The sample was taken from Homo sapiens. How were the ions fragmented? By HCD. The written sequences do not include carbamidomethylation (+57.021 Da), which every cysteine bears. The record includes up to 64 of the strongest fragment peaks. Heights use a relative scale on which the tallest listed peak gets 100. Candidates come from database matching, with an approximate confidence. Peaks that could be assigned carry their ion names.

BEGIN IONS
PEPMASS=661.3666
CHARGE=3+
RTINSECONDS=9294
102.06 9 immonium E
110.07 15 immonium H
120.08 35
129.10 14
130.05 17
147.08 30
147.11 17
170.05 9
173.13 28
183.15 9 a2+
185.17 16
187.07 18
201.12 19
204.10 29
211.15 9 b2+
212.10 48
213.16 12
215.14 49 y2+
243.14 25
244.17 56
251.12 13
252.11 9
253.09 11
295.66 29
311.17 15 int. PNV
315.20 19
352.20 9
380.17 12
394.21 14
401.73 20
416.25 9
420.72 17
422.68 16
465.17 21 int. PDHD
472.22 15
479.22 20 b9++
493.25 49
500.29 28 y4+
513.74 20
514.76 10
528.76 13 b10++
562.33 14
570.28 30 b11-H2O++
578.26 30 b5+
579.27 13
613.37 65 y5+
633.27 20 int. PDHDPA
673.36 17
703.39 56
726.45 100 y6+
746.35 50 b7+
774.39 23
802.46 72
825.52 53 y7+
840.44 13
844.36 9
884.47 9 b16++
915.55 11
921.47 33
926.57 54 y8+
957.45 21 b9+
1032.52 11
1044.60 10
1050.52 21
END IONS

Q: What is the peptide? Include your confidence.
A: IPDHDPAPNVTVLLREPV
How sure: 99%
Alternatives: none in contention

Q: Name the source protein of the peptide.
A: Ribosome-binding protein 1 (RRBP1, Q9P2E9), residues 83 to 100.

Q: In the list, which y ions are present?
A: y2, y4, y5, y6, y7 and y8.

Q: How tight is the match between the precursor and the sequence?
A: Computed m/z 661.3617, giving +7.4 ppm error.

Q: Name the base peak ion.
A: Ion: y6+. m/z: 726.45. Corresponds to the last 6 residues (LLREPV), charge 1+.